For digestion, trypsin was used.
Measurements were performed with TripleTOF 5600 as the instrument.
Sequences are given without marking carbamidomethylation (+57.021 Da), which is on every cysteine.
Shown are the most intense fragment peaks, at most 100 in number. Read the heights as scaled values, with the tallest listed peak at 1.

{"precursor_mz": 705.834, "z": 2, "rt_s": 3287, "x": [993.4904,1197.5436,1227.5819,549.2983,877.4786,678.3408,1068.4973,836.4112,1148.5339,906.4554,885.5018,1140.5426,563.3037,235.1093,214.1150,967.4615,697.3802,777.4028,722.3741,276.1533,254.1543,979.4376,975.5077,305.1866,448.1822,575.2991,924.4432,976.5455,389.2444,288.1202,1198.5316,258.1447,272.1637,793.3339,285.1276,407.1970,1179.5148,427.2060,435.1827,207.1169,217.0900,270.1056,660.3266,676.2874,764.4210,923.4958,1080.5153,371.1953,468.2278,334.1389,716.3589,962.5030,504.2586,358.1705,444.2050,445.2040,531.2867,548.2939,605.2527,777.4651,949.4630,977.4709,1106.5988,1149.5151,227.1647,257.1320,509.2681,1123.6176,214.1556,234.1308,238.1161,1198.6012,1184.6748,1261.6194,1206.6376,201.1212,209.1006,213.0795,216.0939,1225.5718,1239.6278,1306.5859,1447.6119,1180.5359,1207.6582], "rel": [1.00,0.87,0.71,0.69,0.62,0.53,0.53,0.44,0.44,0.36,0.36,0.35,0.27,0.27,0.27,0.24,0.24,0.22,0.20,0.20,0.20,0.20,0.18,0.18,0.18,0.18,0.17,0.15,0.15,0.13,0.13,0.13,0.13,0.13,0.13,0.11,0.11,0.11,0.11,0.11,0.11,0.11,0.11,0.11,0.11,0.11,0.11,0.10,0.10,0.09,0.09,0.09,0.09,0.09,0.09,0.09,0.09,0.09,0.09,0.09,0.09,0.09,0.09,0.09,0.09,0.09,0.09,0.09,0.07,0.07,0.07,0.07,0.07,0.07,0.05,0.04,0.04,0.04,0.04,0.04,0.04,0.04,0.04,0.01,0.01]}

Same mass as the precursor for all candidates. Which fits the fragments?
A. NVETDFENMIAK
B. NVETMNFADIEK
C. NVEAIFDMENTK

Choice B, NVETMNFADIEK.

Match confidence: 99%
Peak assignments: 1197.5436 [y10] | 1068.4973 [y9] | 836.4112 [y7] | 214.1150 [b2] | 967.4615 [y8] | 722.3741 [y6] | 276.1533 [y2] | 448.1822 [internal-NFAD] | 575.2991 [y5] | 389.2444 [y3] | 258.1447 [y2-18] | 1179.5148 [y10-18] | 334.1389 [internal-FAD] | 504.2586 [y4] | 444.2050 [b4] | 1180.5359 [y10-17]